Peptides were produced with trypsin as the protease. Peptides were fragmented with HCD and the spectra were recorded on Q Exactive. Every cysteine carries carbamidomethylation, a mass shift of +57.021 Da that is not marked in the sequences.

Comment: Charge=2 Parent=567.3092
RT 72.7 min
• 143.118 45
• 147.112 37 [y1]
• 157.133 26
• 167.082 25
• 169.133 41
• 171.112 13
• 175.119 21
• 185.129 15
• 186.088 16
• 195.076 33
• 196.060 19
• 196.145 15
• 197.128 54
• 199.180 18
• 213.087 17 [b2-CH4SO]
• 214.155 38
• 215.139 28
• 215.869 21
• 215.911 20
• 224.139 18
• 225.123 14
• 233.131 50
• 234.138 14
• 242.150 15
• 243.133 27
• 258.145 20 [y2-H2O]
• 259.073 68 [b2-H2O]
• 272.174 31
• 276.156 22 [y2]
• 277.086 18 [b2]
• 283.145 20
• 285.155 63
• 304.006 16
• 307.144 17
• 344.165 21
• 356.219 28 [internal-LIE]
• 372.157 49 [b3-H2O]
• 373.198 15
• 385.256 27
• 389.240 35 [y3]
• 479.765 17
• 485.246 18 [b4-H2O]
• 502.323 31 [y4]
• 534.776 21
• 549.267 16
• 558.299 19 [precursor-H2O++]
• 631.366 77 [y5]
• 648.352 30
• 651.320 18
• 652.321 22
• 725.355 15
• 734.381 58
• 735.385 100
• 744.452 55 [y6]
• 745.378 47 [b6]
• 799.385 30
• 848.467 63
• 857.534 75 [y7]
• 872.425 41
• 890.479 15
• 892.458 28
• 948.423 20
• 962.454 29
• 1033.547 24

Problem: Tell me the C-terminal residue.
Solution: Lysine, symbol K.

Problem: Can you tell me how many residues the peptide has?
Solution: Length: 9 residues.

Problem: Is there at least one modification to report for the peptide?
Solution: Yes, it has oxidation on M2.

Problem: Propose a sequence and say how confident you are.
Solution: EM(+15.99)LIEIIEK (confident)